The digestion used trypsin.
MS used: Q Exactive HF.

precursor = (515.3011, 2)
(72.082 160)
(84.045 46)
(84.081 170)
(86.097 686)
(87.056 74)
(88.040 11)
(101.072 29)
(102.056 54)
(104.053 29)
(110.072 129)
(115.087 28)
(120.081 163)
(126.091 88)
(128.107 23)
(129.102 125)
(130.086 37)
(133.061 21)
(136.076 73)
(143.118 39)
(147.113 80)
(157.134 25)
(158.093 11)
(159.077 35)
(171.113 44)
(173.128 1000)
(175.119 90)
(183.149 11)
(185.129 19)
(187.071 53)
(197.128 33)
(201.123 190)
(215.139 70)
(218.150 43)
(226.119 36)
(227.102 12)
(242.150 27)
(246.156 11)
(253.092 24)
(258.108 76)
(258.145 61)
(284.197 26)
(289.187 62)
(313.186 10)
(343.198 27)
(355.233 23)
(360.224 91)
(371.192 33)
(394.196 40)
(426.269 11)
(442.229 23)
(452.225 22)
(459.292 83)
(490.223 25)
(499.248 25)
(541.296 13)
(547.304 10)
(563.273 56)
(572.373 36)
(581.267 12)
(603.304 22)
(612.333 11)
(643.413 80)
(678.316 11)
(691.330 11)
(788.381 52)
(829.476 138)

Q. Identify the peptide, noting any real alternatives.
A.
1. SLGEAIVAAAK, probability 0.99

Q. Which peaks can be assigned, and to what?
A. 147.11 -> y1 +K | 218.15 -> y2 +A | 289.19 -> y3 +A | 360.22 -> y4 +A | 459.29 -> y5 +V | 572.37 -> y6 +I | 643.41 -> y7 +A | 829.48 -> y9 +GE | 201.12 -> b2 +SL | 258.15 -> b3 +G | 129.10 -> y1-H2O | 130.09 -> y1-NH3 | 343.20 -> y4-NH3 | 173.13 -> a2 | 143.12 -> internal LG-CO | 157.13 -> internal AI-CO | 159.08 -> internal GE-CO | 171.11 -> internal LG | 185.13 -> internal AI | 187.07 -> internal GE | 242.15 -> internal VAA | 258.11 -> internal GEA | 284.20 -> internal AIV | 313.19 -> internal VAAA | 355.23 -> internal AIVA | 371.19 -> internal LGEA | 72.08 -> imm V | 84.05 -> imm E-H2O | 84.08 -> imm K-NH3 | 86.10 -> imm L/I | 102.06 -> imm E